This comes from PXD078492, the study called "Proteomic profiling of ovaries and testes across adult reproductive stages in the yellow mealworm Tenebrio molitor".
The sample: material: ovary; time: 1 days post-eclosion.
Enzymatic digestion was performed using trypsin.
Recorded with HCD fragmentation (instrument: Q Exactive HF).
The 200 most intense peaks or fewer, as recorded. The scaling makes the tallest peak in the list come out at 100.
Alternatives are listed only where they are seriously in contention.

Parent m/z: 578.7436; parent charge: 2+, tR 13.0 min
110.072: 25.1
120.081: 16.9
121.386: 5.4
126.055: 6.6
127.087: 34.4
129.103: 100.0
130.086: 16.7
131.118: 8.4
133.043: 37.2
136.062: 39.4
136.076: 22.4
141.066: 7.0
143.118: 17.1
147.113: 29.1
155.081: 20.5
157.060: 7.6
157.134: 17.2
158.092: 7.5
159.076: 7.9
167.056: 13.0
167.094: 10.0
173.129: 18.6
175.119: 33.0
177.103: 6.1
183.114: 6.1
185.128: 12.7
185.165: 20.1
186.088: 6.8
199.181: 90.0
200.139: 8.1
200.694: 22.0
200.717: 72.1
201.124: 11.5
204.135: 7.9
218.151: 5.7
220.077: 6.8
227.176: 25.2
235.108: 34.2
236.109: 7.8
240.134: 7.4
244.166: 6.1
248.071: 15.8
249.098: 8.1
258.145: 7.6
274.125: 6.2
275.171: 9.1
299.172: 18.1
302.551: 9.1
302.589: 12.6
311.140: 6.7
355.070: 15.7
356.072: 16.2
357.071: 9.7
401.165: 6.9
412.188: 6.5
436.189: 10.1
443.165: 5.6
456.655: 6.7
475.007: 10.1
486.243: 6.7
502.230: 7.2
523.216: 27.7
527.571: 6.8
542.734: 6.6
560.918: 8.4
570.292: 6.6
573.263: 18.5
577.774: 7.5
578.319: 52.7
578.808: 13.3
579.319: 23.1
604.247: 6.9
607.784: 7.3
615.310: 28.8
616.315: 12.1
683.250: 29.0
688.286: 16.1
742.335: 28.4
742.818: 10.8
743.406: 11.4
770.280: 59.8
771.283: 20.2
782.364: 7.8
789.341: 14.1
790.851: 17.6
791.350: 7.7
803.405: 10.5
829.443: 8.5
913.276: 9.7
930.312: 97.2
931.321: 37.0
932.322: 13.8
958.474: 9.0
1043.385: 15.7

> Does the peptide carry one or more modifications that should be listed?
Yes, the peptide bears carbamidomethylation on C3, carbamidomethylation on C5 and carbamidomethylation on C7.

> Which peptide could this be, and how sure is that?
LLC(cam)SC(cam)SC(cam)EK (0.99)

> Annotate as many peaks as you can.
y(1) = 147.113, y(3) = 436.189, y(4) = 523.216, y(5) = 683.250, y(6) = 770.280, y(7) = 930.312, y(8) = 1043.385, b(2) = 227.176, y(1)-H2O = 129.103, y(1)-NH3 = 130.086, y(2)-H2O = 258.145, y(7)-NH3 = 913.276, y(7)-H2O++ = 456.655, a(2) = 199.181, imm C(cam) = 133.043, y(6) M+1 = 771.283, y(7) M+1 = 931.321, y(7) M+2 = 932.322

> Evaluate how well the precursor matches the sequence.
The expected m/z is 578.7434, making the error +0.3 ppm.